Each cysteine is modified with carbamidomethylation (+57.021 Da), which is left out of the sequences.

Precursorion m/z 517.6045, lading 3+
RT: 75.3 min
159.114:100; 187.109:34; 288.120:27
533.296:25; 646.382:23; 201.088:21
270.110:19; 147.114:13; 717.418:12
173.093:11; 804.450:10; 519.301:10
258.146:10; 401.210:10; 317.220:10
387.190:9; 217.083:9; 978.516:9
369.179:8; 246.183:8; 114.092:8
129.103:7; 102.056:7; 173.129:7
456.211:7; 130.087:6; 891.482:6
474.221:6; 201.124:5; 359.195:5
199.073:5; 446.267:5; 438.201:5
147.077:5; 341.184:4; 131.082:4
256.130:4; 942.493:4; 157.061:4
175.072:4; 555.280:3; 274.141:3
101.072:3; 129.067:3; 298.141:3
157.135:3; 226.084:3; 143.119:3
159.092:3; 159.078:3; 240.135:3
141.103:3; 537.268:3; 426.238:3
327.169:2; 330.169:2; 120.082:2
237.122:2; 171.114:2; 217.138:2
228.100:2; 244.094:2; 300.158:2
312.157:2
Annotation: 147.114 = y1 +K | 246.183 = y2 +V | 317.220 = y3 +A | 159.114 = y3^2 | 446.267 = y4 +E | 533.296 = y5 +S | 646.382 = y6 +L | 717.418 = y7 +A | 804.450 = y8 +S | 891.482 = y9 +S | 978.516 = y10 +S | 187.109 = b2 +SV | 258.146 = b3 +A | 387.190 = b4 +E | 474.221 = b5 +S | 129.103 = y1-H2O | 130.087 = y1-NH3 | 240.135 = b3-H2O | 369.179 = b4-H2O | 456.211 = b5-H2O | 555.280 = b6-H2O | 359.195 = a4 | 131.082 = internal SA-CO | 143.119 = internal VA-CO | 147.077 = internal SS-CO | 157.061 = internal SS-H2O | 159.078 = internal SA | 171.114 = internal VA | 173.093 = internal AE-CO | 173.129 = internal LS-CO | 175.072 = internal SS | 199.073 = internal ES-H2O | 201.088 = internal AE | 201.124 = internal LS | 217.083 = internal ES | 256.130 = internal SVS-H2O | 270.110 = internal AES-H2O | 274.141 = internal SVS | 288.120 = internal AES | 300.158 = internal VAE | 312.157 = internal LSE-H2O | 330.169 = internal LSE | 102.056 = imm. E
Candidates:
1. SVAESVSSSALSEAVK - 99%
Modified residues: none | Elemental formula: C64H111N17O27 | Monoisotopic mass: 1549.7835 Da | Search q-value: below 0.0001

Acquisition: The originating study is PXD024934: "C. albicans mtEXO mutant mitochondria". Species of origin: Candida albicans. The sample: material: isolated mitochondria; extract: FASP trypsin digest. Proteins were subjected to digestion with trypsin. Instrument: LTQ Orbitrap Elite; fragmentation: HCD.